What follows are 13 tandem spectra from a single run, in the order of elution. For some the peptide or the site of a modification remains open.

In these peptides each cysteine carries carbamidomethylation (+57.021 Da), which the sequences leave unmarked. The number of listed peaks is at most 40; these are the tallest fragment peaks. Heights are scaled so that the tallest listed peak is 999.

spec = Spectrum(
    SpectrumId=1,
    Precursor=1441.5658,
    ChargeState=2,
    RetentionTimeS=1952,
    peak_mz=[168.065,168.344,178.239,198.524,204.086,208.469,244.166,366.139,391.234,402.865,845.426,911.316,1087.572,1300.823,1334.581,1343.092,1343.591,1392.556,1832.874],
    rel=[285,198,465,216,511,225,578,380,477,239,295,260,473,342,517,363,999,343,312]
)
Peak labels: y2 = 244.166 | y3 = 391.234 | y9 = 1087.572
First choice: GAAEEADS[Phospho]EDS[Phospho]DAEEKPVKQEDFPK selected as M+1, probability 60%; alternatively another sequence or form, probability 40%

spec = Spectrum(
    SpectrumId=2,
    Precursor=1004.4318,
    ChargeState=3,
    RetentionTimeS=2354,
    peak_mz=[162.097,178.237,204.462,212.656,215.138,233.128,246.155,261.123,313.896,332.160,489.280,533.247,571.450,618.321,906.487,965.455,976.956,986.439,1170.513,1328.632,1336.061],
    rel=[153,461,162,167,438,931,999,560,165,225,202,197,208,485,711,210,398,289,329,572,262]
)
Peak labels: a2 = 215.138 | y2 = 246.155 | int. PYA = 332.160 | y4 = 489.280 | y5 = 618.321 | y11 = 1328.632 | y25^2 = 1336.061
First choice: ELPYASGAGDASDHSGS[Phospho]PEQQLDEKDAR selected as M+1, probability 35%; alternatively ELPYASGAGDASDHS[Phospho]GSPEQQLDEKDAR selected as M+1, probability 5%; alternatively ELPYAS[Phospho]GAGDASDHSGSPEQQLDEKDAR selected as M+1, probability 5%; alternatively ELPYASGAGDAS[Phospho]DHSGSPEQQLDEKDAR selected as M+1, probability 5%; alternatively another sequence or form, probability 50%

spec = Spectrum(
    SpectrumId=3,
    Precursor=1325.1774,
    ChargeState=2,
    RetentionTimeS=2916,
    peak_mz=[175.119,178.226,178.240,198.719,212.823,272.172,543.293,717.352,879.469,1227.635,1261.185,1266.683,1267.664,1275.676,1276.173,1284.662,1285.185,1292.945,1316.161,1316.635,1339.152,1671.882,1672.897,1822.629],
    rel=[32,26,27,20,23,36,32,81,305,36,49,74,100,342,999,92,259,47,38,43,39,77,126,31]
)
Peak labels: y1 = 175.119 | y2 = 272.172 | y5 = 543.293 | y9 = 879.469 | b14 = 1266.683 | prec-98^2 = 1275.676 | prec-98^2+i = 1276.173 | y14-98 = 1284.662 | prec-17^2 = 1316.161 | b19-98 = 1671.882 | b19-98+i = 1672.897
First choice: RAPPGPLPPAASPGPPAAS[Phospho]PPAAPSSPR selected as M+1, probability 60%; alternatively another sequence or form, probability 40%

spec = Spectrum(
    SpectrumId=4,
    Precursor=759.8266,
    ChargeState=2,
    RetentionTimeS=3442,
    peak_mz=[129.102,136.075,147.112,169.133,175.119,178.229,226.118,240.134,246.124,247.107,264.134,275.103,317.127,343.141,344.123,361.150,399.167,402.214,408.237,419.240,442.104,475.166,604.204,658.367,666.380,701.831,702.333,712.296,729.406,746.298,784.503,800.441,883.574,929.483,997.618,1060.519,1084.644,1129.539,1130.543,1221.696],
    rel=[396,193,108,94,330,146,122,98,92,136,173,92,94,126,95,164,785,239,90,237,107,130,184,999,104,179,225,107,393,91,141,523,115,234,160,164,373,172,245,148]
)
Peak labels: imm Y = 136.075 | y1 = 175.119 | int. AAP = 240.134 | a2 = 264.134 | b2-17 = 275.103 | b3-98 = 361.150 | y3-17 = 402.214 | y3 = 419.240 | b3-17 = 442.104 | y6 = 658.367 | y7 = 729.406 | y8 = 800.441 | y9 = 929.483 | y10 = 1060.519 | y11-98 = 1129.539
First choice: QYS[Phospho]MEAAPAAPFR, probability 99%
Molecular formula: C64H96N17O22PS
Matched intensity: 48%
Source protein: Ras/Rap GTPase-activating protein SynGAP (Syngap1, F6SEU4)

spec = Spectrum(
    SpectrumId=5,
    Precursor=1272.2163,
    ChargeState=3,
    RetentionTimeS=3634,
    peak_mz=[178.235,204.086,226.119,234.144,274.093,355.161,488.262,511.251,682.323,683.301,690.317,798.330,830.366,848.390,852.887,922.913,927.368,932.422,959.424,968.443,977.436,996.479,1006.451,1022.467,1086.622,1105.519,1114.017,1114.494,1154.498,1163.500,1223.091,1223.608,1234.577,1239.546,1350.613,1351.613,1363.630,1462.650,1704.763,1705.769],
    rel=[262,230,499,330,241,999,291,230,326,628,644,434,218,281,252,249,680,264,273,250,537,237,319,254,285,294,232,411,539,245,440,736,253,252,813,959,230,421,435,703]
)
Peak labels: int. PQ = 226.119 | y2 = 234.144 | int. PQE = 355.161 | b4-98 = 488.262 | y4 = 511.251 | y6 = 683.301 | b6-98 = 690.317 | y7 = 798.330 | b8-98 = 848.390 | y15^2 = 852.887 | y8 = 927.368 | b9-98 = 977.436 | b10-98 = 1105.519 | y10 = 1154.498 | b11-98 = 1234.577 | y12 = 1350.613 | y12+i = 1351.613 | y15 = 1704.763 | y15+i = 1705.769
First choice: RYVS[Phospho]SDGTEKEEVTMQGMPQEPVNIEDGDNYSK selected as M+2, probability 60%; alternatively RYVSS[Phospho]DGTEKEEVTMQGMPQEPVNIEDGDNYSK selected as M+2, probability 25%
Source protein: Ankyrin-2 (Ank2, Q8C8R3)

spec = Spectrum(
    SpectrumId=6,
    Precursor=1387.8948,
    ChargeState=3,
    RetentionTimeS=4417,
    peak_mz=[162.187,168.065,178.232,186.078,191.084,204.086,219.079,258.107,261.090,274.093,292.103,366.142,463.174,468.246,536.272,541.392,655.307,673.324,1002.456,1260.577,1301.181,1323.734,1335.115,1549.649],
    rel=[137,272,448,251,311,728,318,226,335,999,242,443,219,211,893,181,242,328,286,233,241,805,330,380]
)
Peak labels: a2 = 191.084 | b2 = 219.079 | int. EAG = 258.107 | y4 = 536.272 | y5-18 = 655.307 | y5 = 673.324 | y8 = 1002.456 | y27-98^2 = 1549.649
First choice: SMMEAGESAAPASILEDDNEEEIES[Phospho]ADQEEEAHPEYK selected as M+1, probability 30%; alternatively SMMEAGESAAPAS[Phospho]ILEDDNEEEIESADQEEEAHPEYK selected as M+1, probability 20%; alternatively another sequence or form, probability 50%

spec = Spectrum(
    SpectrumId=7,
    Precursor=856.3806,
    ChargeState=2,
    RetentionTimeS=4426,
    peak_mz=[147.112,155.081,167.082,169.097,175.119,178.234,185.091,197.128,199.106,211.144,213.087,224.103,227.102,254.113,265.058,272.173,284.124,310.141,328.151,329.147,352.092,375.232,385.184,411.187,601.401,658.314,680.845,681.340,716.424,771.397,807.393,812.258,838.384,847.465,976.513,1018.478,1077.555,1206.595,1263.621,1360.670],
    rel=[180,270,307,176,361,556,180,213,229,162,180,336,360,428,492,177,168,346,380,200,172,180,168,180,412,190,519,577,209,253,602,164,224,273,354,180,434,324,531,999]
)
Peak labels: int. PG = 155.081 | b2-98 = 167.082 | y1 = 175.119 | int. PS = 185.091 | b3-98 = 254.113 | b2 = 265.058 | int. PGE = 284.124 | b3 = 352.092 | y3 = 375.232 | y5 = 601.401 | y12^2 = 680.845 | y12^2+i = 681.340 | y6 = 716.424 | prec-98^2 = 807.393 | y7 = 847.465 | y8 = 976.513 | y9 = 1077.555 | y10 = 1206.595 | y11 = 1263.621 | y12 = 1360.670
First choice: S[Phospho]PSPGETEMDLLVTR, probability 70%; alternatively SPS[Phospho]PGETEMDLLVTR, probability 25%

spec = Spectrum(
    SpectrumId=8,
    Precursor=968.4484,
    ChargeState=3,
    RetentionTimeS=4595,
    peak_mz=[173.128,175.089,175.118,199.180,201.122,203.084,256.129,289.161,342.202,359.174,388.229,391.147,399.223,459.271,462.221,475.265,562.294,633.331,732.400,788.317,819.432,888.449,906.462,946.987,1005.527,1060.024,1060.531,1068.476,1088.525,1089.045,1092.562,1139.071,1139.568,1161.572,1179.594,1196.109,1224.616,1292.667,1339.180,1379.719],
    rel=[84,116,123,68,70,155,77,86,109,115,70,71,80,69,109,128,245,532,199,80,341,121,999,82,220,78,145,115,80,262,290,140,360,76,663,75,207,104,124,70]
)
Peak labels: int. SI-28 = 173.128 | a2 = 175.089 | y1 = 175.118 | int. SI = 201.122 | b2 = 203.084 | y3 = 289.161 | int. AMGV = 359.174 | y4 = 388.229 | b4 = 391.147 | y5 = 475.265 | y6 = 562.294 | y7 = 633.331 | y8 = 732.400 | y9 = 819.432 | y10-18 = 888.449 | y10 = 906.462 | y11 = 1005.527 | y12 = 1092.562 | y13-18 = 1161.572 | y13 = 1179.594 | y14 = 1292.667 | y15 = 1379.719
First choice: MAMGVSALTHS[Phospho]PSSSSISSVSSVASSVGGR, probability 40%; alternatively MAMGVS[Phospho]ALTHSPSSSSISSVSSVASSVGGR, probability 30%; alternatively MAMGVSALT[Phospho]HSPSSSSISSVSSVASSVGGR, probability 10%; alternatively MAMGVSALTHSPS[Phospho]SSSISSVSSVASSVGGR, probability 10%; alternatively another sequence or form, probability 10%
Source protein: CAP-Gly domain-containing linker protein 2 (Clip2, Q9Z0H8)

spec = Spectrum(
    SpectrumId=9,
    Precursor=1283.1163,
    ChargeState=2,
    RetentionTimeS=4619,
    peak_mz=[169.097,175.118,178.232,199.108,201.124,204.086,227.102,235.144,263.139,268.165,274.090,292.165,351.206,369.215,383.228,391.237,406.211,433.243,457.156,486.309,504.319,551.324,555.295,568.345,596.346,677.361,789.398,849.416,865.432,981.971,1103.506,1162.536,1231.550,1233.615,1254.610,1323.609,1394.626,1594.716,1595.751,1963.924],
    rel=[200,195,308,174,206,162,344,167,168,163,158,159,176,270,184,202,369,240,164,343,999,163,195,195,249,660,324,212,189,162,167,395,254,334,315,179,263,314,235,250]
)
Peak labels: int. PT = 199.108 | int. SL = 201.124 | a2 = 235.144 | b2 = 263.139 | int. YK = 292.165 | int. PTAV = 369.215 | int. LPTA = 383.228 | b3 = 391.237 | y3 = 406.211 | b4-18 = 486.309 | b4 = 504.319 | y7 = 849.416 | y18-98^2 = 981.971 | y10 = 1162.536 | y11-98 = 1231.550 | prec-98^2 = 1233.615 | y12-98 = 1394.626 | y14-98 = 1594.716
First choice: VYKLPTAVSLYS[Phospho]PTDEQSVMQK selected as M+1, probability 85%; alternatively another sequence or form, probability 15%
Molecular formula: C111H179N26O39PS
Matched intensity: 50%
Source protein: Protein piccolo (Pclo, Q9QYX7)

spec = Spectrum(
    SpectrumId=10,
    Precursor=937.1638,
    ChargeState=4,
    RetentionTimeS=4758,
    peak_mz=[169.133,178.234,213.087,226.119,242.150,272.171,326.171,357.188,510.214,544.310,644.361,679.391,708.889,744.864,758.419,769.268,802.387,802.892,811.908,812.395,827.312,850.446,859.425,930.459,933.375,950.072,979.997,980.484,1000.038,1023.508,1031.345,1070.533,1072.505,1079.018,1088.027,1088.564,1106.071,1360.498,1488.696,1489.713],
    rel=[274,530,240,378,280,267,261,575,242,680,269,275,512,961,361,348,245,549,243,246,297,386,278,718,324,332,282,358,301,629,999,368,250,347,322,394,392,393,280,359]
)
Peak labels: int. PQ = 226.119 | int. IQ = 242.150 | y2 = 272.171 | y9^2 = 544.310 | y11^2 = 644.361 | y12^2 = 708.889 | y13^2 = 758.419 | y15-98^2 = 850.446 | y16-98^2 = 930.459 | b9-98 = 933.375 | y17-98^2 = 979.997 | y18-98^2 = 1023.508 | b9 = 1031.345 | y18^2 = 1072.505 | b12 = 1360.498 | y25^2 = 1488.696
First choice: RGS[Phospho]DASDFDISEIQSVCS[Phospho]DVETVPQTHRPVPR selected as M+1, probability 50%; alternatively RGSDAS[Phospho]DFDISEIQSVCS[Phospho]DVETVPQTHRPVPR selected as M+1, probability 40%
Source protein: Dystonin (Dst, Q91ZU6)

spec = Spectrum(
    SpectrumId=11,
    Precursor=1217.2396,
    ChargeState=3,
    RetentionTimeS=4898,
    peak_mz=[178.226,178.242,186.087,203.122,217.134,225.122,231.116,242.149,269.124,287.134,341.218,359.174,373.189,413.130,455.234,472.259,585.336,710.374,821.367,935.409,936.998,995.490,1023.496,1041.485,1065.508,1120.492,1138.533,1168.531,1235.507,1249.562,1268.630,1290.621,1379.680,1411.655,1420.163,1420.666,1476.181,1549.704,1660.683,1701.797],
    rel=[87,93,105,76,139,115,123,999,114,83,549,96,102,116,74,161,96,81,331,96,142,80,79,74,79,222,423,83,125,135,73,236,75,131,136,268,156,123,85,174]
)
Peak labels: int. VM-28 = 203.122 | b2-17 = 225.122 | int. VM = 231.116 | b2 = 242.149 | b3 = 341.218 | int. QVM = 359.174 | int. MIQ = 373.189 | b4-17 = 455.234 | b4 = 472.259 | b5 = 585.336 | y6 = 710.374 | y11-98 = 1065.508 | y13-98 = 1290.621 | y27-98^2 = 1420.163 | y27-98^2+i = 1420.666 | y17-98 = 1701.797
First choice: LQVMIQPSEDIVRPEN[Deamidated]GPEQPQAGS[Phospho]SASKEAYI, probability 85%; alternatively another sequence or form, probability 15%
Molecular formula: C153H246N41O58PS
Matched intensity: 51%
Source protein: Sodium- and chloride-dependent GABA transporter 1 (Slc6a1, P31648)

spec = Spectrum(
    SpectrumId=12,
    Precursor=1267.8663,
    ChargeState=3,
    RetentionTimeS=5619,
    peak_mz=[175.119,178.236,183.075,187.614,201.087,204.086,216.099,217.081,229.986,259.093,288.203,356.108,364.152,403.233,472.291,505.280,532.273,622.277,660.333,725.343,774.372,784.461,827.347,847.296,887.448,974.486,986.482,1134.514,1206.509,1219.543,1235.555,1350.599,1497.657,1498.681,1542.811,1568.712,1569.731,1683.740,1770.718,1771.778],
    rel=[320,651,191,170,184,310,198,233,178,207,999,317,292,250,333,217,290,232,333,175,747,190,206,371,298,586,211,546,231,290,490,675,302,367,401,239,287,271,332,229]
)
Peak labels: y1 = 175.119 | b2 = 216.099 | int. SE = 217.081 | int. EE = 259.093 | y2 = 288.203 | int. SEF = 364.152 | y3 = 403.233 | y4 = 532.273 | y5 = 660.333 | y6 = 774.372 | b7 = 847.296 | y7 = 887.448 | y8 = 974.486 | y9 = 1134.514 | y10 = 1235.555 | y11 = 1350.599 | y12 = 1497.657 | y13 = 1568.712 | y14 = 1683.740
First choice: SQEDEEEISTS[Phospho]PGVSEFVSDAFDTCSLNQEDLR selected as M+1, probability 45%; alternatively SQEDEEEISTSPGVSEFVS[Phospho]DAFDTCSLNQEDLR selected as M+1, probability 20%; alternatively SQEDEEEIS[Phospho]TSPGVSEFVSDAFDTCSLNQEDLR selected as M+1, probability 15%; alternatively SQEDEEEISTSPGVS[Phospho]EFVSDAFDTCSLNQEDLR selected as M+1, probability 10%
Source protein: Synapse-associated protein 1 (Syap1, Q9D5V6)

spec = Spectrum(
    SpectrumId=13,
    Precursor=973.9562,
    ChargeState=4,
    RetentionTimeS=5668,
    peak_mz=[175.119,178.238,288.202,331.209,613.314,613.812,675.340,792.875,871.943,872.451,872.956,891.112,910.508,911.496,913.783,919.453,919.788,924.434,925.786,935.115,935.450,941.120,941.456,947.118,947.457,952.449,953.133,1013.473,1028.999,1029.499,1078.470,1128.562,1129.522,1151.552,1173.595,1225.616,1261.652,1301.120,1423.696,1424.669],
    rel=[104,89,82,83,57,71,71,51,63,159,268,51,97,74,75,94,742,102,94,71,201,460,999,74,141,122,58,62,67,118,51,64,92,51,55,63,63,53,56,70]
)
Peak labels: y1 = 175.119 | y3 = 331.209 | y12^2 = 613.314 | y12^2+i = 613.812 | y7 = 675.340 | y11 = 1128.562 | y12 = 1225.616 | y14-17 = 1424.669
First choice: VY[Phospho]CVEGTPINFSTATSLSDLTIESPPNELATGDGVR selected as M+2, probability 30%; alternatively VYCVEGT[Phospho]PINFSTATSLSDLTIESPPNELATGDGVR selected as M+2, probability 10%; alternatively VYCVEGTPINFSTATSLSDLTIES[Phospho]PPNELATGDGVR selected as M+2, probability 5%; alternatively another sequence or form, probability 55%

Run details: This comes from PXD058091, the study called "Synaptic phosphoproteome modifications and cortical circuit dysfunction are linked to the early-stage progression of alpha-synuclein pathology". The sample was sourced from Mus musculus. Recorded for this sample: strain: C57; material: sensorimotor cortex homogenate; treatment: alpha-synuclein preformed fibrils; time: 3 months post-injection; extract: phosphopeptide enrichment (PolyMAC). Cleaved with trypsin. Run on Orbitrap Fusion Lumos, fragmented with HCD.